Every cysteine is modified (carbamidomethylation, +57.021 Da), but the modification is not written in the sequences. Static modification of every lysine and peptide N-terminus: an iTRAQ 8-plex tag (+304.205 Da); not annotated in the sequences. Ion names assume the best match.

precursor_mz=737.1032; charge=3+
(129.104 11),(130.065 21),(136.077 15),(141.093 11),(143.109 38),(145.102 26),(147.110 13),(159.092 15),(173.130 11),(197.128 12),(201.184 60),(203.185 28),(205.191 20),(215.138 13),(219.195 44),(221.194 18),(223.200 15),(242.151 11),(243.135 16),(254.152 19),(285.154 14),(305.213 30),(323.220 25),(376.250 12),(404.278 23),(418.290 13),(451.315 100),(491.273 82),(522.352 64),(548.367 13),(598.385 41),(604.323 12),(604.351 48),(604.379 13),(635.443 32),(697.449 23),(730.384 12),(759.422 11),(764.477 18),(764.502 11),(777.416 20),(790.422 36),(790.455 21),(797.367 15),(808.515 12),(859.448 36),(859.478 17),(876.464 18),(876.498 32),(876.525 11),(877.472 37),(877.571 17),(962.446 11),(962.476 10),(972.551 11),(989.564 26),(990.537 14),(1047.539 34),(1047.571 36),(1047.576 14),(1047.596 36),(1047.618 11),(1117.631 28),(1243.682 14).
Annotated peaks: 451.315 -> y1 +K; 522.352 -> y2 +A; 635.443 -> y3 +L; 764.477 -> y4 +E; 877.571 -> y5 +I; 376.250 -> b1 +A; 491.273 -> b2 +D; 604.351 -> b3 +I; 790.455 -> b4 +W; 877.472 -> b5 +S; 990.537 -> b6 +L; 1047.576 -> b7 +G; 859.448 -> b5-H2O; 972.551 -> b6-H2O; 1243.682 -> b9-H2O; 159.092 -> immonium W; 305.213 -> intact tag
Ranked matches: {"ADIWSLGITAIELAK": "99%"}
Calculated monoisotopic mass: 2208.2979 Da | Mass error: -4.6 ppm | Matched intensity: 37% | Bond coverage: 12 of 14

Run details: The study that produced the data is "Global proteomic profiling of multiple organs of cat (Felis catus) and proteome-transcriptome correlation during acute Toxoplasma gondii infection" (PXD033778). The sample derives from Felis catus. The sample: time: 7 days post-infection. The digest was prepared with trypsin. Analysis was carried out on TripleTOF 5600.